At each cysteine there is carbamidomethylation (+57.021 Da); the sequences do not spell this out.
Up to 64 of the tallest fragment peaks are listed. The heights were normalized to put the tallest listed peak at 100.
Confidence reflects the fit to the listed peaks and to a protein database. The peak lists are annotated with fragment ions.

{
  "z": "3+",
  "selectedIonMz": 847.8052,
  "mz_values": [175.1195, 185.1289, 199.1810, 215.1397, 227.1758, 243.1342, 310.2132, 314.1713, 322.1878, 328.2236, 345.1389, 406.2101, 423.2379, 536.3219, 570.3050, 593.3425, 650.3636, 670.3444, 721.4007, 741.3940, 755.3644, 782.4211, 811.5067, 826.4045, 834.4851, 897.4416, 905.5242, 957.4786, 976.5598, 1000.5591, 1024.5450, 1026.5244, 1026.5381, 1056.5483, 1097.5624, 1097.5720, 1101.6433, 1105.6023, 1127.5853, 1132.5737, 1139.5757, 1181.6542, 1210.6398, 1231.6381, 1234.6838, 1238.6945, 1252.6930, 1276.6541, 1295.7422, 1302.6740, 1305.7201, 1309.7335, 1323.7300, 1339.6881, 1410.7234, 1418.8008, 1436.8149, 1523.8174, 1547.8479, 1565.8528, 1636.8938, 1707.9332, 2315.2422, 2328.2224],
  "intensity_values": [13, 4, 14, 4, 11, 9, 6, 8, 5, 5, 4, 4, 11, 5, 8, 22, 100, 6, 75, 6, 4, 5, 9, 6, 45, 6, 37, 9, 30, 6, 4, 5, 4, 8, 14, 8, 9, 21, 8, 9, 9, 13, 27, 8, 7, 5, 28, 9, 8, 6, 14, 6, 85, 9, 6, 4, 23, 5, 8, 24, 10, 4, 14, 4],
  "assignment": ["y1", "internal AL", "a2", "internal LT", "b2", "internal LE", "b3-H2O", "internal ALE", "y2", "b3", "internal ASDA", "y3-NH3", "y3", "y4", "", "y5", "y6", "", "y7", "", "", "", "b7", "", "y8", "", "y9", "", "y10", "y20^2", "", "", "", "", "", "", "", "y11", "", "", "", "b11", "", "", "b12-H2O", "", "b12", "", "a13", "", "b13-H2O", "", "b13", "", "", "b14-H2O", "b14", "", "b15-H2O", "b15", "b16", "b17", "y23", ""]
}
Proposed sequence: LLTVDIRPASDAALEAALAGGITFR [99%]
Modifications: none | Formula: C113H189N31O35 | Error: -1.0 ppm | Explained intensity: 77% | Cleavages seen: 18 of 24 | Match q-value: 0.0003 | Taxon: Streptomyces rimosus | Residues the ladder does not order: V4-D5, I6-R7, P8-D11

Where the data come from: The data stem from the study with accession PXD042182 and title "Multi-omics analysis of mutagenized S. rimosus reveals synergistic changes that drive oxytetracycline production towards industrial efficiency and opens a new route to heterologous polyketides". The biological material was derived from Streptomyces rimosus subsp. rimosus. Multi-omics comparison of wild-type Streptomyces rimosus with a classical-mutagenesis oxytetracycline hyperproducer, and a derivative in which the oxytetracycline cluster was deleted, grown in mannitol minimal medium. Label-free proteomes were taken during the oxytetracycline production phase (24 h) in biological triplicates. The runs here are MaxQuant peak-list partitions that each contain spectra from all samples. Sample details: material: cells. The digest was prepared with trypsin. Spectra were acquired on Q Exactive HF. Fragment m/z values are singly charged equivalents where a charge could be assigned, and as recorded otherwise.